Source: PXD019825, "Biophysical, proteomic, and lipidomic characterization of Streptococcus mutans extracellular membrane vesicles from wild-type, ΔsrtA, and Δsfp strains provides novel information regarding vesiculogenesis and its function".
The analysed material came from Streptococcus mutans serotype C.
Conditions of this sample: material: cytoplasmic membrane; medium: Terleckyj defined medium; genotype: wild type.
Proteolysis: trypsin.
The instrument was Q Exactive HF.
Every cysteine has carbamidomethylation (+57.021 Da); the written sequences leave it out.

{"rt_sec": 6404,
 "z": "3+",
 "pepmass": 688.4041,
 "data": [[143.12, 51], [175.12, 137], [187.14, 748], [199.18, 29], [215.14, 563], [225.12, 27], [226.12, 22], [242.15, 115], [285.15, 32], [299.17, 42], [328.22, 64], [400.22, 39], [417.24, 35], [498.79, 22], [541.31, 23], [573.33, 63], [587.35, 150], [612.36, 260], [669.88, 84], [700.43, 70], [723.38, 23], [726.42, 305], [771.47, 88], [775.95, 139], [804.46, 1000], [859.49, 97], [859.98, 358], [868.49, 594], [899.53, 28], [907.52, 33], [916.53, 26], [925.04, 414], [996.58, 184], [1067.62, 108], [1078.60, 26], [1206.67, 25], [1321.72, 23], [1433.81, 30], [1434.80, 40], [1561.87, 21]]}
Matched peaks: 175.12 -> y1, 187.14 -> a2, 215.14 -> b2, 226.12 -> int. PQ, 242.15 -> int. IQ, 285.15 -> int. QGV, 299.17 -> int. IQG, 328.22 -> b3, 400.22 -> y3-NH3, 417.24 -> y3, 498.79 -> b9 2+, 587.35 -> y5, 669.88 -> y12 2+, 700.43 -> y6, 726.42 -> y13 2+, 771.47 -> y7, 775.95 -> y14 2+, 804.46 -> y15 2+, 859.49 -> y16-H2O 2+, 859.98 -> y16-NH3 2+, 868.49 -> y16 2+, 899.53 -> y8, 925.04 -> y17 2+, 996.58 -> b9, 1067.62 -> b10, 1321.72 -> y12-NH3, 1433.81 -> y13-H2O, 1434.80 -> y13-NH3
First choice: TLIQGVLDRAPQALGILER - near certain, 99%
Chemical formula: C91H159N27O27
Matched intensity: 90%
Bond coverage: 14 of 18
Protein: Asparagine--tRNA ligase (asnS, Q8DTM2)
Organism: Streptococcus mutans